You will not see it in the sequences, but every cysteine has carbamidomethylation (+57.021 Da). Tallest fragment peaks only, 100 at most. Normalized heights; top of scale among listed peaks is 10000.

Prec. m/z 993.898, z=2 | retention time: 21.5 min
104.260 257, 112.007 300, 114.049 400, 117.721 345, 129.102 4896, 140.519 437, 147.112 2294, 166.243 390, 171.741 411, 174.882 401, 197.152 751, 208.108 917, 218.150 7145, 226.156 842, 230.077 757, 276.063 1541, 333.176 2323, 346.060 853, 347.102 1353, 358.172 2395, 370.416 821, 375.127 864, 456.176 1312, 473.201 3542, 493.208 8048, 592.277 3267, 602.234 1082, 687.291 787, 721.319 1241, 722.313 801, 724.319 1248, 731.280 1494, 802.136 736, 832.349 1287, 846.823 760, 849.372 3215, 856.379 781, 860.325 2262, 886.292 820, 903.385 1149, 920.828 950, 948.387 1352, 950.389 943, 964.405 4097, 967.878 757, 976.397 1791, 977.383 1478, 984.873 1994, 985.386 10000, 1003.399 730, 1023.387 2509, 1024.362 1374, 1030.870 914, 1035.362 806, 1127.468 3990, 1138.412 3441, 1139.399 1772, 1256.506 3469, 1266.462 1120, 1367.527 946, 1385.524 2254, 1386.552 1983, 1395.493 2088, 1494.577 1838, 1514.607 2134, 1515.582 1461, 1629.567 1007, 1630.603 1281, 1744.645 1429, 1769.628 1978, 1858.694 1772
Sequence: KNDDEEEYDQEVCDAK, probability 99%
Modifications: only the fixed ones
Share of listed intensity explained: 73%
Cleavages seen: 15 of 15
Order not shown by the fragments: none
Peaks accounted for: y(1) = 147.112 | y(2) = 218.150 | y(3) = 333.176 | y(4) = 493.208 | y(5) = 592.277 | y(6) = 721.319 | y(7) = 849.372 | y(8) = 964.405 | y(9) = 1127.468 | y(10) = 1256.506 | y(12) = 1514.607 | y(14) = 1744.645 | y(15) = 1858.694 | b(3) = 358.172 | b(4) = 473.201 | b(5) = 602.234 | b(6) = 731.280 | b(7) = 860.325 | b(8) = 1023.387 | b(9) = 1138.412 | b(10) = 1266.462 | b(11) = 1395.493 | b(12) = 1494.577 | b(14) = 1769.628 | b(15)++ = 920.828 | y(1)-H2O = 129.102 | y(7)-NH3 = 832.349 | y(11)-H2O = 1367.527 | b(4)-NH3 = 456.176 | p-H2O++ = 984.873 | p-NH3++ = 985.386 | internal-ND = 230.077 | internal-CD = 276.063 | internal-CDA = 347.102

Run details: Conditions of this sample: run type: standard. The experiment used HCD for fragmentation. The sample consists of synthetic peptides.